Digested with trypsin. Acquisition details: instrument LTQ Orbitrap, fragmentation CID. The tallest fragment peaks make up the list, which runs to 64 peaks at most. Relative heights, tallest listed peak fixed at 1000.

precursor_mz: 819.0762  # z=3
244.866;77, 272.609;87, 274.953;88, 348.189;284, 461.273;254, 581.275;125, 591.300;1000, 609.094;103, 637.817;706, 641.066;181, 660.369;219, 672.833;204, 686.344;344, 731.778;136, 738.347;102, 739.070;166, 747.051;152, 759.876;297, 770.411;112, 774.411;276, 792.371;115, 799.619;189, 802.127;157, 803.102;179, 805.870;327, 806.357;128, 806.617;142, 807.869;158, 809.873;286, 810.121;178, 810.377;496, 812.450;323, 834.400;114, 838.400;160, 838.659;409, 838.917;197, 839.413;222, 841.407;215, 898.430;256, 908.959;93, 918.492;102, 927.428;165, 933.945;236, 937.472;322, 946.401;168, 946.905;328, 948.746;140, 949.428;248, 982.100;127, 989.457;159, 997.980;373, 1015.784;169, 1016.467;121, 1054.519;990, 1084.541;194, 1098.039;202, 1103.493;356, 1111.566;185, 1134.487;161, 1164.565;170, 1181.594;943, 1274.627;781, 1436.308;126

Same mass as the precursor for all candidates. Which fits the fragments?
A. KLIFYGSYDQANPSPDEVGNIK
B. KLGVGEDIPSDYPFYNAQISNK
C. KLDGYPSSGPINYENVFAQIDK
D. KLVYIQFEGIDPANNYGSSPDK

B, that is, KLGVGEDIPSDYPFYNAQISNK.

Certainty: very high
Peak assignments:
ion	m/z
y3	348.189
y4	461.273
y6	660.369
y7	774.411
y8	937.472
y9	1084.541
y10	1181.594
y10^2+	591.300
y11^2+	672.833
b8	812.450
b11	1111.566
b12	1274.627
b12^2+	637.817
b13^2+	686.344
b14^2+	759.876
b15^2+	841.407
b16^2+	898.430
b17^2+	933.945
b18^2+	997.980
b19^2+	1054.519
b20^2+	1098.039
y10-17	1164.565
b18-17^2+	989.457